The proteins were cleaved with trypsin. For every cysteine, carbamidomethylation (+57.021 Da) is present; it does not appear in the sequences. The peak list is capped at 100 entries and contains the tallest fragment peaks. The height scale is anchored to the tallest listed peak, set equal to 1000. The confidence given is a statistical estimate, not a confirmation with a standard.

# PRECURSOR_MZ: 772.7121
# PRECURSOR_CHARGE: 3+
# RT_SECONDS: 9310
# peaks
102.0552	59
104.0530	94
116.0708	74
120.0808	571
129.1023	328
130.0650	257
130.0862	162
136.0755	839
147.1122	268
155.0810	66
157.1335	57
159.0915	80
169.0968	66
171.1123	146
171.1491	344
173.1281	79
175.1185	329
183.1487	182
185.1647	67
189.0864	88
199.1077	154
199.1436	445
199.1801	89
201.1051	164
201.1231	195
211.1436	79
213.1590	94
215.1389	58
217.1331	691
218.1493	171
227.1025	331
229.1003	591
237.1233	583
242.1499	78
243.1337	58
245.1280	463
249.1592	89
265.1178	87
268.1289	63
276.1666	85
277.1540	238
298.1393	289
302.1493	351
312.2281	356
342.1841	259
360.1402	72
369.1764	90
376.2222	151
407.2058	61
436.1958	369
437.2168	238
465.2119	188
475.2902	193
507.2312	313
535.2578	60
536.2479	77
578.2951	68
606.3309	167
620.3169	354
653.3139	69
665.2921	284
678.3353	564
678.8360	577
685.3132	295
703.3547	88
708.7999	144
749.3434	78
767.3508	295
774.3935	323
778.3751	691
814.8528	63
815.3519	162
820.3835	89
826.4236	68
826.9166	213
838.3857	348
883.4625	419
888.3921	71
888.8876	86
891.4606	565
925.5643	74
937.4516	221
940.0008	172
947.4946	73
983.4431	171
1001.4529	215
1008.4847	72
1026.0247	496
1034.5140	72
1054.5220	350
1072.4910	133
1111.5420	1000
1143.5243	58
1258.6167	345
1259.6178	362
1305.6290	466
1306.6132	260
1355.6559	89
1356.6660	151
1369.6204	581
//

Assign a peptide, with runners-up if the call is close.
- VVLYMPMIPEAAYAM[+15.9949]LACTR (prob. 99%)

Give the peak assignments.
136.08,imm(Y)
1369.62,y(12)
1305.63,y(12)-CH4SO
199.14,b(2)
436.20,y(3)
312.23,b(3)
620.32,y(5)
302.15,y(5)-NH3(2+)
838.39,y(7)
171.15,a(2)
175.12,y(1)
774.39,y(7)-CH4SO
507.23,y(4)
685.31,y(12)(2+)
767.35,y(6)
298.14,internal PEA
342.18,internal PMI
937.45,y(8)-CH4SO
1001.45,y(8)
475.29,b(4)
983.44,y(8)-H2O
606.33,b(5)
376.22,internal VLY
1072.49,y(9)
104.05,imm(M)
369.18,internal PEAA
820.38,y(7)-H2O
703.35,y(6)-CH4SO
276.17,y(2)
749.34,y(6)-H2O
360.14,internal MPM
1008.48,y(9)-CH4SO
653.31,y(12)-CH4SO(2+)
102.06,imm(E)
1143.52,y(10)

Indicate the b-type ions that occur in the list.
b2, b3, b4 and b5.

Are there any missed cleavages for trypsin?
There are none.

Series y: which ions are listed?
y1, y2, y3, y4, y5, y6, y7, y8, y9, y10 and y12.